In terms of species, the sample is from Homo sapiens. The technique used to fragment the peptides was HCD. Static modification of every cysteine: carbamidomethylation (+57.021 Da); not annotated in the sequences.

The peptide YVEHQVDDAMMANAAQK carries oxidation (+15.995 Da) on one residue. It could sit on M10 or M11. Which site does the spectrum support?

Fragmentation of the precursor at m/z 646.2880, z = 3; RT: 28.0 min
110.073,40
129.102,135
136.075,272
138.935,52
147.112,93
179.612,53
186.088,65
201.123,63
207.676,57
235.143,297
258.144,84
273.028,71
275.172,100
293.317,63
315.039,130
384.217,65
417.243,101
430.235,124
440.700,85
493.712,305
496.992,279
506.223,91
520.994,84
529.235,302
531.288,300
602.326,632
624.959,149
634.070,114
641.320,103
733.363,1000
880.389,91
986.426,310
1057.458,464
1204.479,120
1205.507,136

When tested against y7 at 733.363 and b10 at 1204.479, the placement at M10 holds and the placement at M11 does not. Modified at M10: YVEHQVDDAM(+15.99)MANAAQK.

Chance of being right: 95%
Also possible: YVEHQVDDAMM(+15.99)ANAAQK [5%]
Peak assignments for the first candidate:
mz,ion
110.073,H immonium
129.102,y1-H2O
136.075,Y immonium
147.112,y1
186.088,int AN
235.143,a2
258.144,y2-NH3
275.172,y2
417.243,y4
440.700,y8²⁺
493.712,b8²⁺
529.235,b4
531.288,y5
602.326,y6
733.363,y7
880.389,y8
986.426,b8
1057.458,b9
1204.479,b10